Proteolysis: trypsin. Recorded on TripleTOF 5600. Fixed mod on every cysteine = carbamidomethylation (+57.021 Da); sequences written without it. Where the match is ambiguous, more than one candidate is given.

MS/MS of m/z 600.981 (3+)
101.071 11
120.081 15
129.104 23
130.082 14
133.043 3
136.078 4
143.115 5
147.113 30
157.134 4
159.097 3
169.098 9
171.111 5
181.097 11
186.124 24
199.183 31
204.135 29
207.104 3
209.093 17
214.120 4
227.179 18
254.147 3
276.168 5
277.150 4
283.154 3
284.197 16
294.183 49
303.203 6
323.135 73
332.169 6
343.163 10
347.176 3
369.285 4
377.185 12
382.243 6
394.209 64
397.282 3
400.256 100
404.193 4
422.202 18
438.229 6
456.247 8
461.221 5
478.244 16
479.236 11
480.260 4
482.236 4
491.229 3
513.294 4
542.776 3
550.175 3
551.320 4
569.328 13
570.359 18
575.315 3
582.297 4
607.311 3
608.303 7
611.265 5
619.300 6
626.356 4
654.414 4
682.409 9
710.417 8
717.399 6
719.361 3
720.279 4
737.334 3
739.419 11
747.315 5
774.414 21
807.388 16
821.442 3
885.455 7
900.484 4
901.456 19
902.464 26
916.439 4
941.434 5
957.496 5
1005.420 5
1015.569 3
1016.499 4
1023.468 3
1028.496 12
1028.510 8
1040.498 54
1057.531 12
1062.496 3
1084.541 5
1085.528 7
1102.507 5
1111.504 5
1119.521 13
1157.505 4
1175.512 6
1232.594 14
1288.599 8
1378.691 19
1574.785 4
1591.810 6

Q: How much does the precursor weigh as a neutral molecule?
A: 1799.921 Da = 3 × (m/z − 1.00728).

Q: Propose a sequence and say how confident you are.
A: ILGLGDLGCQGM[Oxidation]GIPVGK 0.99

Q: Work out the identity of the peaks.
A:
m/z 101.07: immonium Q
m/z 133.04: immonium C(cam)
m/z 147.11: y1
m/z 186.12: y2-H2O
m/z 199.18: a2
m/z 204.14: y2
m/z 227.18: b2
m/z 254.15: internal PVG
m/z 284.20: b3
m/z 303.20: y3
m/z 343.16: internal GLGD
m/z 369.29: a4
m/z 382.24: y4-H2O
m/z 397.28: b4
m/z 400.26: y4
m/z 551.32: b6-H2O
m/z 569.33: b6
m/z 570.36: y6
m/z 608.30: y12-NH3 2+
m/z 654.41: a7
m/z 682.41: b7
m/z 710.42: y8-CH4SO
m/z 717.40: y7
m/z 774.41: y8
m/z 885.46: y9-NH3
m/z 902.46: y9
m/z 1062.50: y10
m/z 1084.54: b11
m/z 1102.51: y11-NH3
m/z 1119.52: y11
m/z 1232.59: y12
m/z 1288.60: b13
m/z 1574.79: y16

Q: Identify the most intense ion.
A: m/z 400.256 is identified as y4, representing the last 4 residues (PVGK), charge 1+.

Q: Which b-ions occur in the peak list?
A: b2, b3, b4, b6, b7, b11 and b13.

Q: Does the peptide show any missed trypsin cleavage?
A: Zero.